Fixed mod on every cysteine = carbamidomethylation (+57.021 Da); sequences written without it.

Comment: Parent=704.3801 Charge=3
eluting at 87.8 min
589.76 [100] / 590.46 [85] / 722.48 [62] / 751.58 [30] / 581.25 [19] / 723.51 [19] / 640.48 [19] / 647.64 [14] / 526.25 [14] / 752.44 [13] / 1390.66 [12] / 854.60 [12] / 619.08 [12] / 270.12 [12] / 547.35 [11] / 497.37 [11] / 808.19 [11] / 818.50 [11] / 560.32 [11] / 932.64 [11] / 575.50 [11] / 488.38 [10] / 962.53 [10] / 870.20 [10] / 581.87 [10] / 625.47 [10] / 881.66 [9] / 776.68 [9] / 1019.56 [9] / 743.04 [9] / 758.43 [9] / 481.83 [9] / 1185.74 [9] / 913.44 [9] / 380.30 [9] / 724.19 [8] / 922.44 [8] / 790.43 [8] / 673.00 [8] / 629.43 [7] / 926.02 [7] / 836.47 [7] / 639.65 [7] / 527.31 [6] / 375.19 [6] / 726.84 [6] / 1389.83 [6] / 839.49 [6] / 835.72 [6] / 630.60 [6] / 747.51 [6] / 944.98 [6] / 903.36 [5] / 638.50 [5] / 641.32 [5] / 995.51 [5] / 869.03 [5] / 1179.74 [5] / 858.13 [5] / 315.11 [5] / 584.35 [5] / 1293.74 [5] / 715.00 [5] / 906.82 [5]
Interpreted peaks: 270.12 [b2], 375.19 [y3], 380.30 [b3-H2O], 481.83 [b9²⁺], 488.38 [y4], 497.37 [b4], 575.50 [y10²⁺], 619.08 [y11²⁺], 625.47 [y5], 638.50 [y12-H2O²⁺], 647.64 [y12²⁺], 722.48 [y6], 723.51 [y6 isotope], 747.51 [b6], 751.58 [y14²⁺], 808.19 [y15²⁺], 818.50 [b7], 869.03 [b16²⁺], 962.53 [b9], 995.51 [y8], 1019.56 [b10], 1293.74 [y12], 1389.83 [b13]
Potential peptides:
  [Formyl]-LQQVLHAGSGPCLPHLLSR	0.80

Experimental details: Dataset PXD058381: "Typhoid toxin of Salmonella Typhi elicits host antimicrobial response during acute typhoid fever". Sample organism: Homo sapiens. For digestion, trypsin was used. Which instrument and fragmentation? LTQ Orbitrap Elite and CID. The fragment scans are low resolution (about ±0.5 m/z).